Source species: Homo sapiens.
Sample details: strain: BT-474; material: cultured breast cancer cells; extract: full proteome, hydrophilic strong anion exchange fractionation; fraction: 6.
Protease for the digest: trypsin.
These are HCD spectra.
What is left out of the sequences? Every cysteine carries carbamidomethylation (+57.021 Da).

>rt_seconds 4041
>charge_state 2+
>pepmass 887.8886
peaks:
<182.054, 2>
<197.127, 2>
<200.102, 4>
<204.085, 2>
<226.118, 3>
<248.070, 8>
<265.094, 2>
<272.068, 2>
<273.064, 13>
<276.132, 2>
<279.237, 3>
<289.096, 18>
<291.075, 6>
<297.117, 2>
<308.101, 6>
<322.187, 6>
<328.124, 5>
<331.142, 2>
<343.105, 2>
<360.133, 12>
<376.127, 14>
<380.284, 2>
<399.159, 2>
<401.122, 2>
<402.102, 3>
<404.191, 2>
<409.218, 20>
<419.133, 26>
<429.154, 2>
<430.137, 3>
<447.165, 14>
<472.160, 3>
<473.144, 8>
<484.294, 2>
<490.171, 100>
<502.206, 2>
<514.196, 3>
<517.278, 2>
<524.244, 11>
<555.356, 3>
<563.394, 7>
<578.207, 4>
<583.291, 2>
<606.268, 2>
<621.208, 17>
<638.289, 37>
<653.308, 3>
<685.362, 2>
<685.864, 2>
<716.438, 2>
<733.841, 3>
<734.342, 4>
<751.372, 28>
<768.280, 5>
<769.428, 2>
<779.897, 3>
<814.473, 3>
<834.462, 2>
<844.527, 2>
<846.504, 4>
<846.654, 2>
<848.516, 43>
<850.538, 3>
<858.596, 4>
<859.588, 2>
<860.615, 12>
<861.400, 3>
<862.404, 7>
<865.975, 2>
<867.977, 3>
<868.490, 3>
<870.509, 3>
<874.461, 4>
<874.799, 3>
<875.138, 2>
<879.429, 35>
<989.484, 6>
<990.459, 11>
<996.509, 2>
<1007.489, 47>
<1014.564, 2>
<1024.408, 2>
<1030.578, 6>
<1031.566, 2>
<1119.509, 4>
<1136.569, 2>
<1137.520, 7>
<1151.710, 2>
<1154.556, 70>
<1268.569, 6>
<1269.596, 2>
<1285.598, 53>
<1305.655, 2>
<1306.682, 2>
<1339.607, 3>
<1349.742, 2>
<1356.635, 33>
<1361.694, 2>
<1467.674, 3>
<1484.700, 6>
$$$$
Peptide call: (carb)-SCQAMFQQINDSFR (0.99)
Mods: carbamylation on the N-terminus
Elemental formula: C73H111N23O25S2
Theoretical neutral mass: 1773.7563 Da
Mass error: +3.6 ppm
Source protein: Enhancer of mRNA-decapping protein 4 (EDC4, Q6P2E9)
Location: 1129-1142
Neutral mass: 1773.763 Da
Interpreted peaks: b4 at 490.17, y9 at 1154.56, y10 at 1285.60, y8 at 1007.49, y5 at 638.29, y7 at 879.43, y11 at 1356.64, y6 at 751.37, b3 at 419.13, y3 at 409.22, internal-CQ at 289.10, b5 at 621.21, b2-H2O at 273.06, internal-CQA at 360.13, y4 at 524.24, y8-NH3 at 990.46, b4-NH3 at 473.14, y7-NH3 at 862.40, y9-NH3 at 1137.52, y12 at 1484.70, y8-H2O at 989.48, b2 at 291.08, y10-NH3 at 1268.57, y2 at 322.19, b6 at 768.28, internal-QA at 200.10, y6-NH3 at 734.34, y12-H2O²⁺ at 733.84, y11-NH3 at 1339.61, b4-H2O at 472.16, y12-NH3 at 1467.67, b3-H2O at 401.12, internal-FQ at 276.13, internal-QAM at 331.14, internal-FQQ at 404.19, internal-FQQI at 517.28